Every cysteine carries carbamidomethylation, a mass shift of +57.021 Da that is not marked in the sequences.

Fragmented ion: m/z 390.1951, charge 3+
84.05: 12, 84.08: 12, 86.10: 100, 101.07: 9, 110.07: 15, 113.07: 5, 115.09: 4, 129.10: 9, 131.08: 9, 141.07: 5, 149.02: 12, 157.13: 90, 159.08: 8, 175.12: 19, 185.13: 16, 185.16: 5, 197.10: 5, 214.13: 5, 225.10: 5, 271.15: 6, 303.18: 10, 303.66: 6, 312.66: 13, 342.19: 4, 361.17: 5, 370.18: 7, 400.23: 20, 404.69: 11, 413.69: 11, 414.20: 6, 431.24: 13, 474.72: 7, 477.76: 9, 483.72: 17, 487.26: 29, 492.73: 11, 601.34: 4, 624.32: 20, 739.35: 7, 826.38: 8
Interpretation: ALGTSN[Deamidated]HSPQR (prob. 99%)
Modified residues: deamidation on N6
Formula: C47H77N17O18
Calculated monoisotopic mass: 1167.5632 Da
Mass error: +0.2 ppm
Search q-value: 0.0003
From protein: Oxidoreductase, aldo/keto reductase family (MXAN_0391, Q1DFB1)
Location: 157-167
Taxon: Myxococcus xanthus
Precursor neutral mass: 1167.563 Da
Explained peaks: 84.05: imm. Q-NH3 | 86.10: imm. L/I | 101.07: imm. Q | 110.07: imm. H | 131.08: int GT-CO | 141.07: int GT-H2O | 157.13: a2 | 159.08: int GT | 175.12: y1 | 185.13: b2 | 197.10: int HS-CO | 225.10: int HS | 303.18: y2 | 303.66: y5-H2O^2+ | 312.66: y5^2+ | 361.17: y6-H2O^2+ | 370.18: y6^2+ | 400.23: y3 | 404.69: y7-H2O^2+ | 413.69: y7^2+ | 483.72: y9-H2O^2+ | 487.26: y4 | 492.73: y9^2+ | 624.32: y5 | 739.35: y6 | 826.38: y7

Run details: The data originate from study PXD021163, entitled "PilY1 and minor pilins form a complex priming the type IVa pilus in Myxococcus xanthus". The material is from Myxococcus xanthus DK 1622. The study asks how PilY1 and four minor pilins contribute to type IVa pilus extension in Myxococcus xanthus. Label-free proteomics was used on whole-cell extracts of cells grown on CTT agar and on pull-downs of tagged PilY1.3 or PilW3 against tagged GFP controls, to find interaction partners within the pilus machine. Digested with trypsin. The instrument used was Q Exactive.